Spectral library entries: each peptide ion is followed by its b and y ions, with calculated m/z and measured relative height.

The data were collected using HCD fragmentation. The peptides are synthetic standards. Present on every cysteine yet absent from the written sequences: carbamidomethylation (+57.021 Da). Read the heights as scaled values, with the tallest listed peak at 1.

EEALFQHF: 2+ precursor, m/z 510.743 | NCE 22
166.086=0.08 <y1>;259.092=0.13 <b2>;289.640=0.01 <y4(2+)>;
303.145=0.15 <y2>;330.130=0.08 <b3>;346.182=0.09 <y5(2+)>;
381.700=0.09 <y6(2+)>;431.204=0.19 <y3>;443.214=0.02 <b4>;
446.222=0.01 <y7(2+)>;578.272=1.00 <y4>;691.356=0.23 <y5>;
762.393=0.34 <y6>;891.436=0.01 <y7>

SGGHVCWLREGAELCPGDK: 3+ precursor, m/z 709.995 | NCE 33
145.061=0.04 <b2>;147.113=0.24 <y1>;262.140=0.20 <y2>;
319.161=0.14 <y3>;339.141=0.65 <b4>;416.214=1.00 <y4>;
438.210=0.28 <b5>;527.256=0.06 <b9(2+)>;576.245=0.14 <y5>;
591.777=0.02 <b10(2+)>;598.240=0.08 <b6>;616.290=0.11 <y11(2+)>;
620.288=0.09 <b11(2+)>;655.807=0.16 <b12(2+)>;672.832=0.09 <y12(2+)>;
689.329=0.09 <y6>;720.328=0.58 <b13(2+)>;765.872=0.16 <y13(2+)>;
776.870=0.21 <b14(2+)>;784.320=0.06 <b7>;818.371=0.05 <y7>;
845.887=0.69 <y14(2+)>;856.885=0.16 <b15(2+)>;889.408=0.04 <y8>;
895.422=0.56 <y15(2+)>;897.404=0.05 <b8>;946.430=0.07 <y9>;
963.951=0.02 <y16(2+)>;991.436=0.05 <b18(2+)>;992.462=0.05 <y17(2+)>;
1053.505=0.01 <b9>;1075.472=0.05 <y10>;1231.574=0.02 <y11>;
1439.648=0.04 <b13>

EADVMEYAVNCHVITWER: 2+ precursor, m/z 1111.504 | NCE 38
175.119=0.44 <y1>;201.087=0.11 <b2>;304.162=0.10 <y2>;
316.114=1.00 <b3>;415.182=0.38 <b4>;490.241=0.26 <y3>;
546.223=0.16 <b5>;591.289=0.68 <y4>;607.790=0.04 <y9(2+)>;
675.265=0.12 <b6>;692.843=0.05 <y11(2+)>;704.373=0.64 <y5>;
803.441=0.41 <y6>;940.500=0.43 <y7>;1100.531=0.39 <y8>;
1214.573=0.71 <y9>;1313.642=0.43 <y10>;1384.679=0.58 <y11>;
1547.742=0.29 <y12>;1676.785=0.07 <y13>